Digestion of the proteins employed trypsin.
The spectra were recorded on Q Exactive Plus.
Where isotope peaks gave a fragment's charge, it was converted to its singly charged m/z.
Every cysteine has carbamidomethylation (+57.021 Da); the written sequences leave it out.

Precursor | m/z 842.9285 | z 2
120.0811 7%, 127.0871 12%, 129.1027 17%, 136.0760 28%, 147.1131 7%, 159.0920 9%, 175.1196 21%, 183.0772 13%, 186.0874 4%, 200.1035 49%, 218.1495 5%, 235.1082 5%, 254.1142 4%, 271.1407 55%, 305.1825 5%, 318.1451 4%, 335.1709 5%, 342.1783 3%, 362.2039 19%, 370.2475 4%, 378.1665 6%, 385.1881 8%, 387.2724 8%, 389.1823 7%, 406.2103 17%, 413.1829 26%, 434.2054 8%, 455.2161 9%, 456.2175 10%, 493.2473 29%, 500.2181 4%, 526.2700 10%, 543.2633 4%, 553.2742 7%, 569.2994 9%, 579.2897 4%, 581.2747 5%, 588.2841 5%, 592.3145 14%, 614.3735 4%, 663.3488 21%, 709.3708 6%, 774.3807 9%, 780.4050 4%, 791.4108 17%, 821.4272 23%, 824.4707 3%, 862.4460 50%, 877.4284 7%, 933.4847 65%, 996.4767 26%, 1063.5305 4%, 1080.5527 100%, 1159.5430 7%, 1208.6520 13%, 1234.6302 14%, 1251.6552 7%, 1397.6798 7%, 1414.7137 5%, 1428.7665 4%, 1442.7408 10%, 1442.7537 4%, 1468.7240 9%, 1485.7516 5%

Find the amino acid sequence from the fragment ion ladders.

In neutral form, the 2+ precursor at m/z 842.9285 has a mass of 1683.842 Da.

With water plus a proton (19.018) as the starting point, the y ladder from the C-terminus reads:
y1 147.1131: +128.0953 = K
y2 218.1495: +71.0364 = A
y3 305.1825: +87.0330 = S
y4 362.2039: +57.0214 = G
y5 493.2473: +131.0434 = M
y6 592.3145: +99.0672 = V
y7 663.3488: +71.0343 = A
y8 791.4108: +128.0620 = Q
y9 862.4460: +71.0352 = A
y10 933.4847: +71.0387 = A
y11 1080.5527: +147.0680 = F
y12 1251.6552: +171.1025 = K(+43.01)
y13 1414.7137: +163.0585 = Y
y14 1485.7516: +71.0379 = A
Intact peptide (MH+) less the final y ion: 199.10 = a gap (could be A + Q, in either order)

With a proton (1.007) as the starting point, the b ladder from the N-terminus reads:
b2 200.1035: +199.0962 = a gap (could be A + Q, in either order)
b3 271.1407: +71.0372 = A
b4 434.2054: +163.0647 = Y

Sequence with mass gaps: [199.0962 Da]AYK[+43.0058]FAAQAVMGSAK.

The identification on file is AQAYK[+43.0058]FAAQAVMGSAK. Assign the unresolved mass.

- AQ: calculated 199.096, observed 199.0962
Whole peptide: calculated 1683.840 Da, measured 1683.842.

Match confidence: probable, 90%
Peaks accounted for:
120.0811,Imm-F
129.1027,y1-H2O
136.0760,Imm-Y
147.1131,y1
183.0772,b2-NH3
200.1035,b2
218.1495,y2
235.1082,AY internal
254.1142,b3-NH3
271.1407,b3
305.1825,y3
335.1709,YK[+43.0058] internal
342.1783,AAQA internal
362.2039,y4
406.2103,a4
434.2054,b4
493.2473,y5
553.2742,AYK[+43.0058]F internal
588.2841,b5-NH3
592.3145,y6
663.3488,y7
774.3807,y8-NH3
791.4108,y8
862.4460,y9
877.4284,b8-NH3
933.4847,y10
1063.5305,y11-NH3
1080.5527,y11
1234.6302,y12-NH3
1251.6552,y12
1397.6798,y13-NH3
1414.7137,y13
1468.7240,y14-NH3
1485.7516,y14